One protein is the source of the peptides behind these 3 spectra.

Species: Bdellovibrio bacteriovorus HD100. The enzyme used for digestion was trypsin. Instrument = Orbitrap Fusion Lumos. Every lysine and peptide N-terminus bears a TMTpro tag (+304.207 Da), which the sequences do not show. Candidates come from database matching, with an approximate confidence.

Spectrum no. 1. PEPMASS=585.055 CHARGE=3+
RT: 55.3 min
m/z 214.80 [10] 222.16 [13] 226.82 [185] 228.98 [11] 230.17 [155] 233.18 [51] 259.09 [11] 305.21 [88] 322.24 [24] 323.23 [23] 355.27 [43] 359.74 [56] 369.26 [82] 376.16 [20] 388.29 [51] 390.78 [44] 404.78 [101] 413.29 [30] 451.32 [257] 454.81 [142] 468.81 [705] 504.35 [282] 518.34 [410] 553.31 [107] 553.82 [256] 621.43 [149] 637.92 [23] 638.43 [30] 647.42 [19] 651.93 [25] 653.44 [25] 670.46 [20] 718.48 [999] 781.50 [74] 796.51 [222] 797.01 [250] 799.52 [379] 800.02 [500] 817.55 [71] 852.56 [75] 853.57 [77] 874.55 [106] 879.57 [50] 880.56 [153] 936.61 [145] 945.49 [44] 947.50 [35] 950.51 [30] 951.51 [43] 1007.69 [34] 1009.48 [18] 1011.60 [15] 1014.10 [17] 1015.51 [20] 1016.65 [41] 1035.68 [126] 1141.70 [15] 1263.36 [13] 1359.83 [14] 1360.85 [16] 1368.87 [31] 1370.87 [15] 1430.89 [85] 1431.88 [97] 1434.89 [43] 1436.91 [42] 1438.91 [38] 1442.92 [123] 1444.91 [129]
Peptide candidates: {"KAQVPGLK": 0.99}
Peak labels:
  305.21 tag ion
  359.74 y4^2
  369.26 b1^2
  404.78 b2^2
  451.32 y1
  468.81 b3^2
  518.34 b4^2
  621.43 y3
  651.93 b7^2
  718.48 y4
  817.55 y5
  936.61 b3
  1007.69 a4
  1016.65 y7
  1035.68 b4

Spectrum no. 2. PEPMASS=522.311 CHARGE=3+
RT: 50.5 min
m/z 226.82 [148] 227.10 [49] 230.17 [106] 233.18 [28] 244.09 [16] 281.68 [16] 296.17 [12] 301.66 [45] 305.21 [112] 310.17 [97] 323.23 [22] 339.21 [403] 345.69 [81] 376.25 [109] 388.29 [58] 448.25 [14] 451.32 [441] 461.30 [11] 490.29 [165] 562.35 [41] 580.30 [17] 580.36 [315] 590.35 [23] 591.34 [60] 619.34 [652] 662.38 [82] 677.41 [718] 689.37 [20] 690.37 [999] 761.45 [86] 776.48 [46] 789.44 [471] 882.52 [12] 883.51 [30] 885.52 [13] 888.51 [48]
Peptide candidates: {"ANEAVVPEK": 0.99}
Peak labels:
  227.10 int PE
  244.09 int NE
  281.68 y2-H2O^2
  305.21 tag ion
  339.21 y3^2
  376.25 b1
  451.32 y1
  490.29 b2
  562.35 y2-H2O
  580.36 y2
  591.34 a3
  619.34 b3
  662.38 a4
  677.41 y3
  690.37 b4
  761.45 a5
  776.48 y4
  789.44 b5
  888.51 b6

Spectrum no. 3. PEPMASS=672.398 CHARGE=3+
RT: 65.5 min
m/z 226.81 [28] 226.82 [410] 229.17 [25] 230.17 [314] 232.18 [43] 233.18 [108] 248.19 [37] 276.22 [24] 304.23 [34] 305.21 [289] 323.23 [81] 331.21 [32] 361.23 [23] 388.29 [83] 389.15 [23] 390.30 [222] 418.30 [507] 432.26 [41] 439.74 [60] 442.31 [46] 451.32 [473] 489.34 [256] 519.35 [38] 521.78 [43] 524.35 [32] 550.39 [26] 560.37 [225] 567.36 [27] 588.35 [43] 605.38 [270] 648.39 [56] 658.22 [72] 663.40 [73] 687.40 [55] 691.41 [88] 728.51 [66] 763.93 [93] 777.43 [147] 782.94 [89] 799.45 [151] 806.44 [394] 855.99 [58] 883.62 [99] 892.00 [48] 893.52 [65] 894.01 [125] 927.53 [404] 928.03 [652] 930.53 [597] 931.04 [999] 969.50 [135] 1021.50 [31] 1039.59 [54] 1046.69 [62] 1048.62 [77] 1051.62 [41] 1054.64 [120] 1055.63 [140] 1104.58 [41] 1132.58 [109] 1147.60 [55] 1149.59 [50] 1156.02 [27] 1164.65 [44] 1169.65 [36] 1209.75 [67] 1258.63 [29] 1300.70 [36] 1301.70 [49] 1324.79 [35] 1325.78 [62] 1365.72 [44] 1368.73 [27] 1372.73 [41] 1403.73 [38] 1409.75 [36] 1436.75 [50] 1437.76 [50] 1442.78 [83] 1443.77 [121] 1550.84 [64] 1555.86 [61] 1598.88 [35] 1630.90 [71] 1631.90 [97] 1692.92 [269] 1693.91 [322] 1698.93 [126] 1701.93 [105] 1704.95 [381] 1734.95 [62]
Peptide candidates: {"IAAMDYYKK": 0.99}
Peak labels:
  305.21 tag ion
  389.15 int AAMD
  390.30 a1
  418.30 b1
  442.31 y2^2
  451.32 y1
  489.34 b2
  560.37 b3
  605.38 y4^2
  691.41 b4
  763.93 y7^2
  782.94 b8^2
  799.45 y8^2
  806.44 b5
  883.62 y2
  969.50 b6
  1046.69 y3
  1132.58 b7
  1209.75 y4

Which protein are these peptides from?
PLD phosphodiesterase domain-containing protein (Bd3603, Q6MHE6).

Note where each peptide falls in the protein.
IAAMDYYKK (30-38), ANEAVVPEK (76-84), KAQVPGLK (520-527).

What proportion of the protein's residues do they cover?
26 of 684 residues; coverage 4%.